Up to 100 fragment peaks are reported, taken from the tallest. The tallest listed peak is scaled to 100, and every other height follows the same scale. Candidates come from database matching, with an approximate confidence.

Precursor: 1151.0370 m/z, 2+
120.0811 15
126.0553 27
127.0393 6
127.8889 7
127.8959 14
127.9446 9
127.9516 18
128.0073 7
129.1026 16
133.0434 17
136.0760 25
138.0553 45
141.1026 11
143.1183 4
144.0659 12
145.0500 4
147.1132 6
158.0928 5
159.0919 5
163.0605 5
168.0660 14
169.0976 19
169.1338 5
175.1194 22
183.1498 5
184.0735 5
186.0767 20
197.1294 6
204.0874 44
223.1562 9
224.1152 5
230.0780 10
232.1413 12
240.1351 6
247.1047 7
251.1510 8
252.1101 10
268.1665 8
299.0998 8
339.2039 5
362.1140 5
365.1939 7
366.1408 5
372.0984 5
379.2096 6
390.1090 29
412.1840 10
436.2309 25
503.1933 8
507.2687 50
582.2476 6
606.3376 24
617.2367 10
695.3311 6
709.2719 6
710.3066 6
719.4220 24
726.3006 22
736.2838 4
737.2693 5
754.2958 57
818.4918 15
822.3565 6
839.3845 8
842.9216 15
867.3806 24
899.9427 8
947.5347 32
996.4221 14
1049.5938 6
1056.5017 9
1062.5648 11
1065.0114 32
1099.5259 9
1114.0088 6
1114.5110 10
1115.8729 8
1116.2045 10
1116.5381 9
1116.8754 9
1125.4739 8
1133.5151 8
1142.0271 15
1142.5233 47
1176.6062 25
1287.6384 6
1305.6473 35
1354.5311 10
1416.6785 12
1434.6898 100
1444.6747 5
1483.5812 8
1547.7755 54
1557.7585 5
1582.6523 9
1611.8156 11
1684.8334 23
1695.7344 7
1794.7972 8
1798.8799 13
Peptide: [+57.0215]-DGC[+57.0215]LNHIEENDEVLVAGFGR, about even, 55%; or D[+57.0215]GC[+57.0215]LNHIEENDEVLVAGFGR, less likely, 30%
These differ only in where the modification sits.
Protein match: Small ribosomal subunit protein uS12 (S23, Q66SV4); Taxon: Bombyx mori
Fragment ions for the first candidate: y1 at 175.1194, y2 at 232.1413, y3 at 379.2096, y4 at 436.2309, y5 at 507.2687, y6 at 606.3376, y7 at 719.4220, y8 at 818.4918, y9 at 947.5347, y10 at 1062.5648, y11 at 1176.6062, y12 at 1305.6473, y13 at 1434.6898, y14 at 1547.7755, y15 at 1684.8334, y15(2+) at 842.9216, y16 at 1798.8799, y16(2+) at 899.9427, y19(2+) at 1065.0114, b2 at 230.0780, b3 at 390.1090, b4 at 503.1933, b5 at 617.2367, b6 at 754.2958, b7 at 867.3806, b8 at 996.4221, b9 at 1125.4739, b11 at 1354.5311, b12 at 1483.5812, b13 at 1582.6523, b14 at 1695.7344, b15 at 1794.7972, y1-NH3 at 158.0928, y12-H2O at 1287.6384, y13-H2O at 1416.6785, y19-NH3(2+) at 1056.5017, b3-H2O at 372.0984, b6-H2O at 736.2838, b6-NH3 at 737.2693, a3 at 362.1140, a6 at 726.3006, a7 at 839.3845, precursor-H2O(2+) at 1142.0271, precursor-NH3(2+) at 1142.5233, int(HI-CO) at 223.1562, int(NH-CO) at 224.1152, int(HI) at 251.1510, int(NH) at 252.1101, int(LNH) at 365.1939, imm F at 120.0811, imm C(cam) at 133.0434

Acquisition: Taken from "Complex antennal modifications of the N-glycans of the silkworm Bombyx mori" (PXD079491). Sample: Bombyx mori. Experimental condition: extract: HILIC glycopeptide enrichment, trypsin in-solution digest. The digest was prepared with trypsin. Fragmentation was carried out by HCD, with Q Exactive HF as the instrument.